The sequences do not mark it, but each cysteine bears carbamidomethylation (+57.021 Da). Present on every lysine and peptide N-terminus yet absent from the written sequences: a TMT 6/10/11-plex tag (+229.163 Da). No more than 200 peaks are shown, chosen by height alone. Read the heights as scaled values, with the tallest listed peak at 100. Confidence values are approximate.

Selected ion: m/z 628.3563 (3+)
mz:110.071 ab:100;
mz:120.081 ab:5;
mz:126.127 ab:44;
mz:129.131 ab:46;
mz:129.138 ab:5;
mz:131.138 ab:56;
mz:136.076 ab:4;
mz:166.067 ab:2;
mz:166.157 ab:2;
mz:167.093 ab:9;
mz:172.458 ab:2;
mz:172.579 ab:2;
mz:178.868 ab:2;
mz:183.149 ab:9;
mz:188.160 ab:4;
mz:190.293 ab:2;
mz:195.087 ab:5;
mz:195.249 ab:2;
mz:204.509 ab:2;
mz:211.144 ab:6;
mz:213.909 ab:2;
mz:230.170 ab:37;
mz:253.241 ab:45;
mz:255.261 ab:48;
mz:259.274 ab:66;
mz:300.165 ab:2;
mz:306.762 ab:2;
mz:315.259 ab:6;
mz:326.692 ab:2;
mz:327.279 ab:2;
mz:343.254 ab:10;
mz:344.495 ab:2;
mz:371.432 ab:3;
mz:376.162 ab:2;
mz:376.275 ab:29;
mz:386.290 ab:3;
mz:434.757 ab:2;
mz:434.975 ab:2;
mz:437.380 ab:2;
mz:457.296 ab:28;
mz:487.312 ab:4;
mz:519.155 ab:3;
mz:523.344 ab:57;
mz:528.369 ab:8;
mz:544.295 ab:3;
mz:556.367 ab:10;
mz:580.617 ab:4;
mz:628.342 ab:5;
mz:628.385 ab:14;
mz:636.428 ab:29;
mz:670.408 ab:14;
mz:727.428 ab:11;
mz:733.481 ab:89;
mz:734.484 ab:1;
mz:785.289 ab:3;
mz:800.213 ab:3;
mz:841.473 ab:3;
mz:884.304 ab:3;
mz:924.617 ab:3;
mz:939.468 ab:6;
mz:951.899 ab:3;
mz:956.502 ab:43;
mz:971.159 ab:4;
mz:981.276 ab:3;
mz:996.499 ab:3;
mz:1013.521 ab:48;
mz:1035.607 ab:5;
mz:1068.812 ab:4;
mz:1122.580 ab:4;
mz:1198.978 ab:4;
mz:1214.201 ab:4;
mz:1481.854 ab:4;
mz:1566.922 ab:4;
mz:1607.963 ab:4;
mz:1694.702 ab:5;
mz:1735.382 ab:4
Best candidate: INVNGNDGHPLFK
Estimated probability: 99%
Runners-up: none close
Modified residues: only the fixed ones
Molecular formula: C79[13C]8H137N21[15N]2O23
Calculated monoisotopic mass: 1882.0467 Da
Matched intensity: 70%
Bond coverage: 12 of 12
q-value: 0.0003
Neutral mass: 1882.047 Da
Residues whose order the peaks leave open: none
Matched peaks:
110.071  H immonium
120.081  F immonium
126.127  tag reporter
129.131  tag reporter
129.138  tag reporter
131.138  tag reporter
167.093  int GH-28
183.149  int PL-28
195.087  int GH
211.144  int PL
230.170  tag ion
315.259  a1
343.254  b1
376.275  y1
457.296  b2
523.344  y2
528.369  a3
556.367  b3
636.428  y3
670.408  b4
727.428  b5
733.481  y4
734.484  y4 isotope
841.473  b6
939.468  b7-17
956.502  b7
996.499  b8-17
1013.521  b8

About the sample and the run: The sample was prepared from Mytilus galloprovincialis. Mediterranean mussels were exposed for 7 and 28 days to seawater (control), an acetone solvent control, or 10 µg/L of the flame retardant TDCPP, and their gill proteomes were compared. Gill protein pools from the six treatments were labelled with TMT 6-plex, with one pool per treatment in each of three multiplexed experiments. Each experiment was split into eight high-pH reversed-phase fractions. Experimental condition: run type: fraction series; material: gills; mixed conditions: control, solvent control (acetone) and TDCPP 10 µg/L at 7 and 28 days; extract: high pH reversed-phase peptide fraction; fraction: fraction 6. The enzyme used for digestion was trypsin. Spectra were acquired on LTQ Orbitrap Elite.